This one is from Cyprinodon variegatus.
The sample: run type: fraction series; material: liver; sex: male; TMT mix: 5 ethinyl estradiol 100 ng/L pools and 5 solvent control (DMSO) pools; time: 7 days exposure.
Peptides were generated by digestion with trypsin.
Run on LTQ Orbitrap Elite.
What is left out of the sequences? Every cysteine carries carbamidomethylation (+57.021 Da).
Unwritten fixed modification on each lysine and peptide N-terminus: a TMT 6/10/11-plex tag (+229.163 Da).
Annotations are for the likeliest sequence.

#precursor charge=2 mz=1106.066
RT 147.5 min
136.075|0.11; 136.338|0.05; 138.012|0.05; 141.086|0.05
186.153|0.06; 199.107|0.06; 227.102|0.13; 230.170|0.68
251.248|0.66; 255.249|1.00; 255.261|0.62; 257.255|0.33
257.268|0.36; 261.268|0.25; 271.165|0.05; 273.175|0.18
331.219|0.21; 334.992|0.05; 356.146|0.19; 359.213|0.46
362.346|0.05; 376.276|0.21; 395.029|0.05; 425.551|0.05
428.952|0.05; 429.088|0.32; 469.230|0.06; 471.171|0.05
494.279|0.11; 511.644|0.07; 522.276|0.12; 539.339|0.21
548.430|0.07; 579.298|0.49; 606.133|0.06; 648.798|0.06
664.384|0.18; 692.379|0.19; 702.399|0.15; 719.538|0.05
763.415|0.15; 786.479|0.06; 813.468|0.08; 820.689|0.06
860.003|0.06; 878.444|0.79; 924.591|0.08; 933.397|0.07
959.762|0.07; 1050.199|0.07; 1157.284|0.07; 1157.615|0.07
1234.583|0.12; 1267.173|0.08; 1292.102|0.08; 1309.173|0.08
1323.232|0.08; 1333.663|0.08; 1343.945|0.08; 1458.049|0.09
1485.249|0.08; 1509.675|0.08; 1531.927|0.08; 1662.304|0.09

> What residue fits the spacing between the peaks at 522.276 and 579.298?
Gap of 57.022 observed, consistent with residue mass 57.021 for glycine (G).

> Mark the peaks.
376.276 → y1 +K
539.339 → y2 +Y
702.399 → y3 +Y
359.213 → b1 +E
522.276 → b2 +Y
579.298 → b3 +G
692.379 → b4 +I
763.415 → b5 +A
878.444 → b6 +D
331.219 → a1
494.279 → a2
664.384 → a4
356.146 → int(PEE)
469.230 → int(PEEI)
471.171 → int(DPEE)
136.075 → imm Y
230.170 → whole tag

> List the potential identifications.
#1 EYGIADPEEIYYYK - confident, 99%

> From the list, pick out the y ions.
y1, y2 and y3.

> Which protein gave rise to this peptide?
Acyl-coenzyme A oxidase (A0A3Q2D1G6), residues 76 to 89; number of other genes with the same peptide: 1.